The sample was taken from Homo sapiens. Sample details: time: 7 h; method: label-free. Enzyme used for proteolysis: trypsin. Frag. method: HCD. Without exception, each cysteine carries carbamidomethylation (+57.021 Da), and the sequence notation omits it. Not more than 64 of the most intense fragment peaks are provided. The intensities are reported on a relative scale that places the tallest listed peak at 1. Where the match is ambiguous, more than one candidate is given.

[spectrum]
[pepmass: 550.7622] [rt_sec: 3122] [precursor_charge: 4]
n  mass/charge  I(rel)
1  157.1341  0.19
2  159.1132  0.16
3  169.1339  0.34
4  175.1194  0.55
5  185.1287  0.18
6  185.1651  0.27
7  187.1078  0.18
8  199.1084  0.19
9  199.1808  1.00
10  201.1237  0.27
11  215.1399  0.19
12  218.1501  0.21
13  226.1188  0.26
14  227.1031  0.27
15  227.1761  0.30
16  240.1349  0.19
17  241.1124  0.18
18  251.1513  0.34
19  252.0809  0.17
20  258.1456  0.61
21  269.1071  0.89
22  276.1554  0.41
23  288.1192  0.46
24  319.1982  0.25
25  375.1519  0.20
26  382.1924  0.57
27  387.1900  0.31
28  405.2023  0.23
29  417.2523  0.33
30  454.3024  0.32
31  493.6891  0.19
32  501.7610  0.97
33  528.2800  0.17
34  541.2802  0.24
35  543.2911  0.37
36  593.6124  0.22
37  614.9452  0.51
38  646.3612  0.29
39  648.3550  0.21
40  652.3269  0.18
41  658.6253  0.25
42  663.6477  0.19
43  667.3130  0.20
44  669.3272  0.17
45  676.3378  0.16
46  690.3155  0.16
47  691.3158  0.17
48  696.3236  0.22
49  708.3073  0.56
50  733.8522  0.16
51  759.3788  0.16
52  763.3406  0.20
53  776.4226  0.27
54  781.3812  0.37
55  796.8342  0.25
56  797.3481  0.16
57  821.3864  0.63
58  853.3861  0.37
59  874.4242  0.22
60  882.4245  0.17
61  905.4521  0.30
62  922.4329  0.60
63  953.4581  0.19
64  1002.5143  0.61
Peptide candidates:
#1 LLMHLEEM[+15.9949]QHTISTDEEK (probable, 95%)
Calculated monoisotopic mass: 2199.0188 Da
Intensity explained: 37%
Bonds covered: 10 of 17
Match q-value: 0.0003
Protein: Rho guanine nucleotide exchange factor 1 (ARHGEF1, Q92888)
Position in protein: 197-214
Protein's organism: Homo sapiens
Order not fixed by the main ion series: E6-H10, S13-D15, E17-K18
Fragment ions: y2 (276.1554); y3 (405.2023); y6 (708.3073); y7 (821.3864); y8 (922.4329); y13^2+ (796.8342); y14^2+ (853.3861); y15^3+ (614.9452); y16^3+ (658.6253); y17^3+ (696.3236); b2 (227.1761); b11^2+ (690.3155); y2-18 (258.1456); y3-18 (387.1900); b13-18^2+ (781.3812); a2 (199.1808); int(LMH) (382.1924)